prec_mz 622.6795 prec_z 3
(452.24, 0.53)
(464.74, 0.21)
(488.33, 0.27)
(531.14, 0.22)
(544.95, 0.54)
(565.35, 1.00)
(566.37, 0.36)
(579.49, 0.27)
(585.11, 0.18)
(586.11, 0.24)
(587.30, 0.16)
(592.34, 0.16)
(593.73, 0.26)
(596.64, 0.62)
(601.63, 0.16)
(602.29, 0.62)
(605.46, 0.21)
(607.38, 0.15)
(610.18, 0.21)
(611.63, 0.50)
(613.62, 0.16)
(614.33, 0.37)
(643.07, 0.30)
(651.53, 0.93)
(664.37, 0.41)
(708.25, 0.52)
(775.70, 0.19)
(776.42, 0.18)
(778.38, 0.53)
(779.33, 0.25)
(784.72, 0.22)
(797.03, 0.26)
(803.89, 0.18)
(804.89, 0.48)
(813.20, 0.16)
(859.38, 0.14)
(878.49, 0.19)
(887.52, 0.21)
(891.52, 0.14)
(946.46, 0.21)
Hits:
1. LKQQK(+57.02)YEINVLYNR, 0.25
2. LK(+57.02)QQKYEINVLYNR, 0.20
3. (+57.02)-LKQQKYEINVLYNR, 0.20
The doubt is over which residue is modified.
Annotated peaks, assuming the first: 565.35 y4 | 651.53 b10++ | 602.29 b9++ | 544.95 b8++ | 778.38 y6 | 452.24 y3 | 708.25 b11++ | 664.37 y5 | 566.37 y4 isotope | 488.33 b7++ | 779.33 y6 isotope | 813.20 y12++ | 592.34 y9++ | 891.52 y7

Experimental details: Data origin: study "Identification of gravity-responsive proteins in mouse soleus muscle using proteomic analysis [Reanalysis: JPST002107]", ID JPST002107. Organism of origin: Mus musculus. Protease for the digest: trypsin. Tandem mass spectra were obtained on LTQ Orbitrap Elite by means of CID fragmentation. The fragment scans are low resolution (about ±0.5 m/z).